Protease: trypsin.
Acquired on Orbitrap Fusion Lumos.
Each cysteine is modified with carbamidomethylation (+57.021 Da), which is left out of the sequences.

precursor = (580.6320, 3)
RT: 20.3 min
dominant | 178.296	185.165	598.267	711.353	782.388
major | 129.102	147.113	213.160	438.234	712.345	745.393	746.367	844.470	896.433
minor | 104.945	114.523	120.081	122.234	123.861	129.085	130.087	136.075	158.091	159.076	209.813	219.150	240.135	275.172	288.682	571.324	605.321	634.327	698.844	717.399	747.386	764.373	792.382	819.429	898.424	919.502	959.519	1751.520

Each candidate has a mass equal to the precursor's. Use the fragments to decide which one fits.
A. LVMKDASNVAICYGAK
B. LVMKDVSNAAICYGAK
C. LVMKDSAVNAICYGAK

Which one? C, LVMKDSAVNAICYGAK.

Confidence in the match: firm
Ion assignments:
147.113,y1 +K
275.172,y3 +GA
438.234,y4 +Y
598.267,y5 +C
711.353,y6 +I
782.388,y7 +A
896.433,y8 +N
698.844,y13^2
764.373,y14^2 +M
213.160,b2 +LV
745.393,b7
844.470,b8 +V
129.102,y1-H2O
130.087,y1-NH3
185.165,a2
717.399,a7
159.076,SA internal
136.075,imm. Y